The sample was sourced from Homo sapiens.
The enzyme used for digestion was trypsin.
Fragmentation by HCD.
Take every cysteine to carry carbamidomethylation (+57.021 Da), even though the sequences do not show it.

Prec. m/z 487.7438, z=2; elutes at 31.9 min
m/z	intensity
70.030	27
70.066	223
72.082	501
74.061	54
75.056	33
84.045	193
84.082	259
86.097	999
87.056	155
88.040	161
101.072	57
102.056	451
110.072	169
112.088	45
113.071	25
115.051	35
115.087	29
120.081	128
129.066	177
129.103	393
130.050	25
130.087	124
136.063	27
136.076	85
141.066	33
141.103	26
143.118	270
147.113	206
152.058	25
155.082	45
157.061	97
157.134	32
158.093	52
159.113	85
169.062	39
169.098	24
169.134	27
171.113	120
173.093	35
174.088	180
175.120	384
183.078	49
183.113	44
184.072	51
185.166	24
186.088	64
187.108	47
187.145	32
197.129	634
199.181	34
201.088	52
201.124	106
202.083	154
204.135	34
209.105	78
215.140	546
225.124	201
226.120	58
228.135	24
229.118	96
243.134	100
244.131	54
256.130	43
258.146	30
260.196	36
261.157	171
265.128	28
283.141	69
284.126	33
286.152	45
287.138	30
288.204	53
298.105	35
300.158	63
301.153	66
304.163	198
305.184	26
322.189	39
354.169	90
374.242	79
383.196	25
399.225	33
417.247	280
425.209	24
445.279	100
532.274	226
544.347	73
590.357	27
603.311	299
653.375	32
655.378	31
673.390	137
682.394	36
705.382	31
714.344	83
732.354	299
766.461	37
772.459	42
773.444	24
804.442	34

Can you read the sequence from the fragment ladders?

The precursor appears at m/z 487.7438 with charge 2+; its neutral mass is 973.473 Da.

Take water plus a proton (19.018) as the start and read the y series from the C-terminus:
y1 175.120: +156.102 = R
y2 304.163: +129.043 = E
y3 417.247: +113.084 = L/I
y4 532.274: +115.027 = D
y5 603.311: +71.037 = A
y6 732.354: +129.043 = E
Step from the final y ion to the whole peptide (MH+): 242.13 = a mass that would fit E + L/I, or K + N

Partial sequence: [gap 242.13]EADLER. L stands for leucine or isoleucine, which have the same mass.

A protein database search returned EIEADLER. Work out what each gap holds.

242.13 = EI (calculated 242.127)
Calculated mass 973.472 Da; observed 973.473 Da.

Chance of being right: 0.99
Fragment matches: imm E-H2O 84.045 | imm L/I 86.097 | imm D 88.040 | a(1) 102.056 | imm R-NH3 112.088 | y(1)-NH3 158.093 | y(1) 175.120 | a(2) 215.140 | b(2)-H2O 225.124 | b(2) 243.134 | y(2)-H2O 286.152 | y(2)-NH3 287.138 | int(ADL) 300.158 | y(2) 304.163 | b(3)-H2O 354.169 | y(3) 417.247 | b(4)-H2O 425.209 | y(4) 532.274 | y(5) 603.311 | y(6)-H2O 714.344 | y(6) 732.354
Probably co-isolated: NSVEVALNK [z=2] - y(1) 147.113 | b(2) 202.083 | y(2) 261.157 | b(3) 301.153 | y(3) 374.242 | y(4) 445.279 | y(5) 544.347 | y(6) 673.390 | y(7) 772.459